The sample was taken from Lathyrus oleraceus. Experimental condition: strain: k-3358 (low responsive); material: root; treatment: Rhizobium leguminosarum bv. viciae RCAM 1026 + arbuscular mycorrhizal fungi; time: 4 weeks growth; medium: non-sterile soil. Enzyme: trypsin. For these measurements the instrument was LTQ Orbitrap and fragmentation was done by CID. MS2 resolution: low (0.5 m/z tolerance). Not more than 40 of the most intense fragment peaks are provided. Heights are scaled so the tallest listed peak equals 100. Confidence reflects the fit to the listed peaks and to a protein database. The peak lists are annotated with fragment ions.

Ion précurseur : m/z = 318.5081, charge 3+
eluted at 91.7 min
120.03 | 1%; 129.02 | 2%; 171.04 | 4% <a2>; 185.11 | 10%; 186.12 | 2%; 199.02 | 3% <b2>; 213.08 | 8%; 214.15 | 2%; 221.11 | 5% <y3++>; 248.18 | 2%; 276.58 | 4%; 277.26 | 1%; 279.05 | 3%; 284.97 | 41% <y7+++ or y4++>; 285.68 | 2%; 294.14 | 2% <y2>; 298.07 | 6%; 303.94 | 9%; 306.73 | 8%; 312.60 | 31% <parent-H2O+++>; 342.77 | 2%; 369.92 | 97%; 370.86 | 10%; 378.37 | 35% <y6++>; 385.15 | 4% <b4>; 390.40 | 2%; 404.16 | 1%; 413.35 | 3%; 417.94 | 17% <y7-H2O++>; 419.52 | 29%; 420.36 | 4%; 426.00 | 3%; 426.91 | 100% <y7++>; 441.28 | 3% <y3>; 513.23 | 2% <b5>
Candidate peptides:
1) TPADKFFK | 99%
Modifications: none
Elemental formula: C46H68N10O12
Theoretical neutral mass: 952.5018 Da
Mass error: +0.7 ppm
Observed mass: 952.502 Da